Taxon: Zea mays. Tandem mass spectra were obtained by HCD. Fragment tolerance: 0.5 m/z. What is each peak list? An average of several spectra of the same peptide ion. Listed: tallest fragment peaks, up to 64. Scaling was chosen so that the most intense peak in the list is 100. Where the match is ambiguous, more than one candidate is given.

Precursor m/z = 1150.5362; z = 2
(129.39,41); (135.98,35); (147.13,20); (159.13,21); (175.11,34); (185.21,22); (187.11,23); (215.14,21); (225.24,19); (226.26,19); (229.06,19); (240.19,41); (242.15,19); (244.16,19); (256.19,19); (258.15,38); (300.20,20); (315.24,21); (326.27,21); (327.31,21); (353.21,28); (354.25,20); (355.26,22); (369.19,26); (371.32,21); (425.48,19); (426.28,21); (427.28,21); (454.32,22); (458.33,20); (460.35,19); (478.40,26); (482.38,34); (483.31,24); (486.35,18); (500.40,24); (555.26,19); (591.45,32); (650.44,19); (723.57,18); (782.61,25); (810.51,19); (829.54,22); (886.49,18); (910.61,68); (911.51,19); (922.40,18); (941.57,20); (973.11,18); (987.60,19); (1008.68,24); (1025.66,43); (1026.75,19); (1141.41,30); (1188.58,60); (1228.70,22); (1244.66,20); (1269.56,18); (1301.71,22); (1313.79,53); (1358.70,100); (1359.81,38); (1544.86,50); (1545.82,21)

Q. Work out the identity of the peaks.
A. 135.98 [Imm-Y] | 159.13 [Imm-W] | 175.11 [y1] | 240.19 [b2-18] | 258.15 [b2] | 353.21 [b3-18] | 371.32 [b3] | 460.35 [y4-18] | 478.40 [y4] | 482.38 [b4-18] | 500.40 [b4] | 591.45 [y5] | 910.61 [y8] | 911.51 [y8 isotope] | 1025.66 [y9] | 1026.75 [y9 isotope] | 1188.58 [y10] | 1301.71 [y11] | 1358.70 [y12] | 1359.81 [y12 isotope] | 1544.86 [y13] | 1545.82 [y13 isotope]

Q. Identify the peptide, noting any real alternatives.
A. QEIEQQWGLYDGFDLTMAR (prob. 99%)

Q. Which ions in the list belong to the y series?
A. y1, y4, y5, y8, y9, y10, y11, y12 and y13.

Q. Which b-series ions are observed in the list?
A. b2, b3 and b4.